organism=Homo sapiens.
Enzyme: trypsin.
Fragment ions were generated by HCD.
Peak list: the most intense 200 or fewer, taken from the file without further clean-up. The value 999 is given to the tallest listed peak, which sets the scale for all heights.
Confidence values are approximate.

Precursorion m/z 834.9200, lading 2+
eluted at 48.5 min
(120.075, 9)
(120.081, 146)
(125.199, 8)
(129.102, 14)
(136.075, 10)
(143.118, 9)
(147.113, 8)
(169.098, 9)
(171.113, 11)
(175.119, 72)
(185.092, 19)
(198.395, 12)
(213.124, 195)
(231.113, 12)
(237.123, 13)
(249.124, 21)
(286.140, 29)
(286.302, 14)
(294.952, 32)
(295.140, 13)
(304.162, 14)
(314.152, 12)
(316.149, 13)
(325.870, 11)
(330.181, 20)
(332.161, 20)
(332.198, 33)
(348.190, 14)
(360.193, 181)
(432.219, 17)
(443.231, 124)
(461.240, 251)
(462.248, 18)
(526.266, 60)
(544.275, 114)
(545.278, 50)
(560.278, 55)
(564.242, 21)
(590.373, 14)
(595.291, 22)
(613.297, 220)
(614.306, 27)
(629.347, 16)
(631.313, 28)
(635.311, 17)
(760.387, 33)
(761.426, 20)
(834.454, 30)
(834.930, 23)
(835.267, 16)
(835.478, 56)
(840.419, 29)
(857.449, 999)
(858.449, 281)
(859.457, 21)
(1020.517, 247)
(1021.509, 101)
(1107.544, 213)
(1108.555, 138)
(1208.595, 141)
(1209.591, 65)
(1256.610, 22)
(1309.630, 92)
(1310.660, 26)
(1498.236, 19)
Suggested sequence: [Acetyl]-AVFTTSYPSLQQER (0.99)
Elemental formula: C74H113N19O25; Precursor error: +6.0 ppm; Explained intensity: 79%; Measured neutral mass: 1667.825 Da; Residues the ladder does not order: A1-V2, S9-L10
Peak annotations: imm F = 120.081, imm Y = 136.075, y1 = 175.119, int PS = 185.092, b2 = 213.124, int FT-H2O = 231.113, int FT = 249.124, y2 = 304.162, int VFT-H2O = 330.181, a3 = 332.198, int VFT = 348.190, b3 = 360.193, y3 = 432.219, b4-H2O = 443.231, b4 = 461.240, b4 M+1 = 462.248, b5-H2O = 544.275, b5-H2O M+1 = 545.278, y4 = 560.278, b6-H2O = 631.313, y6 = 760.387, y7-NH3 = 840.419, y7 = 857.449, y7 M+1 = 858.449, y7 M+2 = 859.457, y8 = 1020.517, y9 = 1107.544, y9 M+1 = 1108.555, y10 = 1208.595, y10 M+1 = 1209.591, y11 = 1309.630